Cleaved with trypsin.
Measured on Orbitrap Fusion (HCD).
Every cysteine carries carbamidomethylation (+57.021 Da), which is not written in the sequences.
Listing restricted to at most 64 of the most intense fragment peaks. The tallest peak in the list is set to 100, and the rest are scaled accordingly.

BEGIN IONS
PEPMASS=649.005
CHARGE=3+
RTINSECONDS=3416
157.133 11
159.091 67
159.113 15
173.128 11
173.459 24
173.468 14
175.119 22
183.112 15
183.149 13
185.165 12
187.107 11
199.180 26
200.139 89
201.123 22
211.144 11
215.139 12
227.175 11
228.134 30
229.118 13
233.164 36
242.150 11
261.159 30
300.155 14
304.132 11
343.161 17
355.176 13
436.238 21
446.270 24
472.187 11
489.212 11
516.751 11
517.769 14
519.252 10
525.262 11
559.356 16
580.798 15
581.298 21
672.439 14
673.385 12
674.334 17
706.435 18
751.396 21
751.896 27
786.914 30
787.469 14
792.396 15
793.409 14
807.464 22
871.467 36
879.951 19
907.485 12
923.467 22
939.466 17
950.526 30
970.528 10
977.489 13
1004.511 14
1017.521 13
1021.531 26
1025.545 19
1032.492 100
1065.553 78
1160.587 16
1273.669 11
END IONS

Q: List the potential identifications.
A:
1. VSWADIIKPDSTINTER - 99%

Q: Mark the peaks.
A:
m/z 1032.492: y9
m/z 159.091: immonium W
m/z 786.914: y14^2
m/z 751.896: y13^2+i
m/z 175.119: y1
m/z 923.467: y16^2
m/z 751.396: y13^2
m/z 581.298: y10^2+i
m/z 879.951: y15^2
m/z 1160.587: y10
m/z 159.113: a2
m/z 580.798: y10^2
m/z 300.155: ADI internal
m/z 355.176: b3-18
m/z 187.107: b2
m/z 1273.669: y11
m/z 516.751: y9^2
m/z 519.252: y4

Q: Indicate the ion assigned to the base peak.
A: At m/z 1032.492 the ion is y9, which denotes the last 9 residues (PDSTINTER), charge 1+.